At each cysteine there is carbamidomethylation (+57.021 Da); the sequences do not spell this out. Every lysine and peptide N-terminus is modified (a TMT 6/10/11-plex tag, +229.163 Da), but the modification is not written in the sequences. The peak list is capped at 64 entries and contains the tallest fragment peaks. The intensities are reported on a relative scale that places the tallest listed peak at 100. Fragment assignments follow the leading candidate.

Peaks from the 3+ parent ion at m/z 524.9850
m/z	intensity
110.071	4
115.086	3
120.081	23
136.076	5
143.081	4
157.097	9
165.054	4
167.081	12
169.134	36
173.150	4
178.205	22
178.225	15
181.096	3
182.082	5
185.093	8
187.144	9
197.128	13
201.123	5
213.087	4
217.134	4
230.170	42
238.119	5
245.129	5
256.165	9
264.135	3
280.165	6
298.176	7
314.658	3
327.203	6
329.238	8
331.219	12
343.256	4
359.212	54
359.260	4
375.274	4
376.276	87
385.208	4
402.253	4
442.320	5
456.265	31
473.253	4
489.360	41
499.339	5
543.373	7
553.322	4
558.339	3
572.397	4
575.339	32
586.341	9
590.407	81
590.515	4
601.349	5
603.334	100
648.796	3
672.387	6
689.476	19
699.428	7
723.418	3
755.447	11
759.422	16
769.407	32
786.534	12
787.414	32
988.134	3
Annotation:
ion	m/z
y1 +K	376.276
y2 +I	489.360
y3 +T	590.407
y4 +V	689.476
y5 +P	786.534
b1 +E	359.212
b2 +P	456.265
b3 +F	603.334
b5 +PS	787.414
y3-H2O	572.397
b5-H2O	769.407
a1	331.219
a3	575.339
a5	759.422
int. PS-CO	157.097
int. PS-H2O	167.081
int. PV-CO	169.134
int. PS	185.093
int. PV	197.128
int. VT	201.123
int. PF-CO	217.134
int. PF	245.129
int. PVT-H2O	280.165
int. PVT	298.176
int. SPVT	385.208
F immonium	120.081
intact tag	230.170
Proposed peptide: EPFPSPVTIK (confident, 99%)
Modifications: only the fixed ones
Chemical formula: C69[13C]8H123N13[15N]2O19
Theoretical neutral mass: 1571.9329 Da
Cleavages seen: 8 of 9
Source protein: Voltage-dependent calcium channel subunit alpha-2/delta-1 (Cacna2d1, O08532)
Termini: one end was not made by the enzyme

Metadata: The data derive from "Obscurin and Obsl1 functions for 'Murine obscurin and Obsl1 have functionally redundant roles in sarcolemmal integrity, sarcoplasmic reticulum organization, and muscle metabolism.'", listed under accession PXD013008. The biological material was derived from Mus musculus. The study asks what unique and redundant roles obscurin and its homolog Obsl1 play in skeletal muscle, using obscurin knockout, muscle-specific Obsl1 knockout and double knockout mice. Tibialis anterior and soleus muscle proteomes were compared between control and knockout genotypes using isobaric labelling with all genotypes multiplexed in one set per muscle. Proteolytic enzyme: trypsin. The mass spectrometer used was LTQ Orbitrap Elite, with HCD as the fragmentation method.